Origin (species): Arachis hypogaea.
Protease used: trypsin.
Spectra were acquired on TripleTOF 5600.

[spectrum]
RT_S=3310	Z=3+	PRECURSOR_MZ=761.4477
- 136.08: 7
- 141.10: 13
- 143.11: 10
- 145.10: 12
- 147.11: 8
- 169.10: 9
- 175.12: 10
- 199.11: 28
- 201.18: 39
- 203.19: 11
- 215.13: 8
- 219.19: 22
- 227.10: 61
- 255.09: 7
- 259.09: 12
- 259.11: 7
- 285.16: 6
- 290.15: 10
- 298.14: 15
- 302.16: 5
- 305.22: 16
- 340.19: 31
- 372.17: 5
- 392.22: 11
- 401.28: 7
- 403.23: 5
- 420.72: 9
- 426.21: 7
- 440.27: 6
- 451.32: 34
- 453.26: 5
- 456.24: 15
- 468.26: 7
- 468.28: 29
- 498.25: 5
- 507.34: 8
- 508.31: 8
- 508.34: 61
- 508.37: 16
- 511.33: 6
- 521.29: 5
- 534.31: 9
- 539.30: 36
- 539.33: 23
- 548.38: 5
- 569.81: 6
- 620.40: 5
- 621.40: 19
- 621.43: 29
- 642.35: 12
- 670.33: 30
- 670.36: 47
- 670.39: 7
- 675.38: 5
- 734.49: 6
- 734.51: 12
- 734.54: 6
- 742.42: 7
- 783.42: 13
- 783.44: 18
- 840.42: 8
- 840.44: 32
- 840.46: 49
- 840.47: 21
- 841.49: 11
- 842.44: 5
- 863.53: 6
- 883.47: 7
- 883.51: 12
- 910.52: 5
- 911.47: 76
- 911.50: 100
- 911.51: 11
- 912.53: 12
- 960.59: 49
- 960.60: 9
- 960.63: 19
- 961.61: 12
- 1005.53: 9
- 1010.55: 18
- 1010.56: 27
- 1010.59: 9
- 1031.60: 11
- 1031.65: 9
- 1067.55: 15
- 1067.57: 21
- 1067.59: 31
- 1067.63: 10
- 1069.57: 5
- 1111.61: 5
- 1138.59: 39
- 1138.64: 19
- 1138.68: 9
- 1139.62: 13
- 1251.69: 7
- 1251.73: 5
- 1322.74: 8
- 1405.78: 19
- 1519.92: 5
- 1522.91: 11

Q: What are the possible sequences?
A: (itraq8)-YAMLGAVGAIAPEILGK(itraq8), probability 0.99

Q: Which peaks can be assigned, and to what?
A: immonium Y = 136.08; internal-GAVG = 285.16; internal-APE = 298.14; tag ion = 305.22; internal-PEI = 340.19; y1 = 451.32; b1 = 468.28; y2 = 508.34; a2 = 511.33; b2-H2O = 521.29; b2 = 539.30; y3 = 621.43; b3 = 670.36; y4 = 734.51; b4 = 783.44; b5 = 840.46; y15-H2O(2+) = 863.53; a6 = 883.51; b6 = 911.50; y6 = 960.60; b7 = 1010.56; y7 = 1031.65; b8 = 1067.59; b9 = 1138.64; b10 = 1251.73; b11 = 1322.74